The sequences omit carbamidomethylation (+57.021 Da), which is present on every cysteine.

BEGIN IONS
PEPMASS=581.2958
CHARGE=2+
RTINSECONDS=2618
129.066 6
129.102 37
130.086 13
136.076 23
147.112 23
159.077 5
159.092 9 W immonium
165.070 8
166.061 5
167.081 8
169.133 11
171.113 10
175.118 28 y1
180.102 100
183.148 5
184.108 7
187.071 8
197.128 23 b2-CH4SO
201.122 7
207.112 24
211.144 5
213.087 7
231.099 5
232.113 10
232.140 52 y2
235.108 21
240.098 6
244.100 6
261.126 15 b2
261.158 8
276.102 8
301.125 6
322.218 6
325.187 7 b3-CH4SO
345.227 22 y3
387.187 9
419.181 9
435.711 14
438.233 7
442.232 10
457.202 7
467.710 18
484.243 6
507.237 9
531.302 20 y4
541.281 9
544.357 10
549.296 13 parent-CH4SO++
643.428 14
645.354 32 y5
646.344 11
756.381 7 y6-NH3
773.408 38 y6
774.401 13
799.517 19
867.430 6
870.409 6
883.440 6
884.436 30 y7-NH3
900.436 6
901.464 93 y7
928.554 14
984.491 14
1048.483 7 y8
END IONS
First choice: IM[Oxidation]QQNWIGR
How sure: 99%
Also possible: nothing close
Formula: C50H80N16O14S; Theoretical neutral mass: 1160.5761 Da; Precursor error: +0.8 ppm; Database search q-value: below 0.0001; Protein: Leucine--tRNA ligase (leuS, Q1LJ30); Protein positions: 223-231; Organism: Cupriavidus metallidurans; Observed mass: 1160.577 Da

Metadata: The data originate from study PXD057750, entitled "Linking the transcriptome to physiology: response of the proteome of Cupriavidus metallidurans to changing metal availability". The sample comes from Cupriavidus metallidurans CH34. Conditions of this sample: medium: Tris-buffered mineral salt medium with sodium gluconate. Enzyme used for proteolysis: trypsin. Fragmentation by HCD; spectra measured on Orbitrap Exploris 480.